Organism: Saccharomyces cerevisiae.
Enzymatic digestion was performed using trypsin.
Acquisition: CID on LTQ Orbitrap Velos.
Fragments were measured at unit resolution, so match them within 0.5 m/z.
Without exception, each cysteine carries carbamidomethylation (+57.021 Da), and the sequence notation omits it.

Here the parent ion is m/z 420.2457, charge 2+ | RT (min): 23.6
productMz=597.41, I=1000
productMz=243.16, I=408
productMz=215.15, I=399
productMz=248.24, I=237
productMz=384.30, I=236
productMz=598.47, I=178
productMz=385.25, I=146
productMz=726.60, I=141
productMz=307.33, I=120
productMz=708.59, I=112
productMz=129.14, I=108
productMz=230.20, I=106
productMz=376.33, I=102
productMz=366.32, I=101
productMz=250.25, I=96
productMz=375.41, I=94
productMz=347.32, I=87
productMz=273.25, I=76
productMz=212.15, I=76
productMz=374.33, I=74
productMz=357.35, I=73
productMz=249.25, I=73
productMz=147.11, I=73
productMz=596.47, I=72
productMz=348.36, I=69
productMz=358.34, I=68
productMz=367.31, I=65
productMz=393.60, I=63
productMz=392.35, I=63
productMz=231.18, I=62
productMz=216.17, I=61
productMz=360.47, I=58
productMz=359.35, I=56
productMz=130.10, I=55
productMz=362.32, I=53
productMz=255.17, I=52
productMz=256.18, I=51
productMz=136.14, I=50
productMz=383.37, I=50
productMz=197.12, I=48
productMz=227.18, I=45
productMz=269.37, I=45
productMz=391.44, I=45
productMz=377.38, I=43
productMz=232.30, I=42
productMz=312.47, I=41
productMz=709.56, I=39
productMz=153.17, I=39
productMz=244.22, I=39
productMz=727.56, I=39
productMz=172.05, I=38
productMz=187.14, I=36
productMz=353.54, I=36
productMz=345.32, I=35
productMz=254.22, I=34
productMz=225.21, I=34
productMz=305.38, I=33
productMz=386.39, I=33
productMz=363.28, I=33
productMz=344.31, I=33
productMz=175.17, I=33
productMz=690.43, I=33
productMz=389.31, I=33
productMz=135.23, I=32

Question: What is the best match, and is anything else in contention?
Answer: IETELTK(+6.02) (0.99)

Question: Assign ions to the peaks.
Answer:
136.14 → y1-NH3
153.17 → y1
215.15 → a2
225.21 → b2-H2O
243.16 → b2
254.22 → y2
344.31 → b3
597.41 → y5
598.47 → y5 isotope
726.60 → y6
727.56 → y6 isotope

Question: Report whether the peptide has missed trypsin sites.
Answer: Count: 0.

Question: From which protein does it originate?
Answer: Protein BMH1 (BMH1, P29311), residues 91 to 97; it is shared, with other genes numbering 1.

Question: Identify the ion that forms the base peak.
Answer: Identity of m/z 597.41: y5 - the last 5 residues (TELTK), charge 1+.

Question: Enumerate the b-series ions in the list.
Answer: b2 and b3.